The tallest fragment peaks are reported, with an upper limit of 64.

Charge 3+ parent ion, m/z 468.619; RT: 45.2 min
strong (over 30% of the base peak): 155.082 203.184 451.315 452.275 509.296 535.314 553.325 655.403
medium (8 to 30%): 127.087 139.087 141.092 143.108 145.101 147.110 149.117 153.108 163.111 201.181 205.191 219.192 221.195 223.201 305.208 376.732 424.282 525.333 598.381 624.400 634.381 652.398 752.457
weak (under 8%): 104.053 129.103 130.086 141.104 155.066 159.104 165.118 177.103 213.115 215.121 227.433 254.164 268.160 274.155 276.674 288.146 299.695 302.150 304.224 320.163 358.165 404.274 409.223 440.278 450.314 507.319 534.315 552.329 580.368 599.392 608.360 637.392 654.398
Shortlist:
1) [iTRAQ8plex]-FTVPGFK[iTRAQ8plex] (confidence 0.99)
Modifications: an iTRAQ 8-plex tag on the N-terminus and an iTRAQ 8-plex tag on K7; Elemental formula: C54[13C]14H106N14[15N]2O15; Theoretical neutral mass: 1402.8434 Da; Residues the ladder does not order: none
Labelled peaks:
  451.315 y1
  598.381 y2
  299.695 y2++
  655.403 y3
  752.457 y4
  376.732 y4++
  452.275 b1
  553.325 b2
  652.398 b3
  580.368 y2-H2O
  637.392 y3-H2O
  535.314 b2-H2O
  634.381 b3-H2O
  424.282 a1
  525.333 a2
  624.400 a3
  127.087 internal PG-CO
  155.082 internal PG
  302.150 internal PGF
  305.208 tag ion

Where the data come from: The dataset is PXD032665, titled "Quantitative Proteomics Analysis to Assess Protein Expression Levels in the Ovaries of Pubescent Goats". The sample is from Capra hircus. Recorded for this sample: strain: Anhui white goat; material: ovary; itraq mix: prepubertal and pubertal ovaries. Digestion enzyme: trypsin. MS used: Q Exactive HF.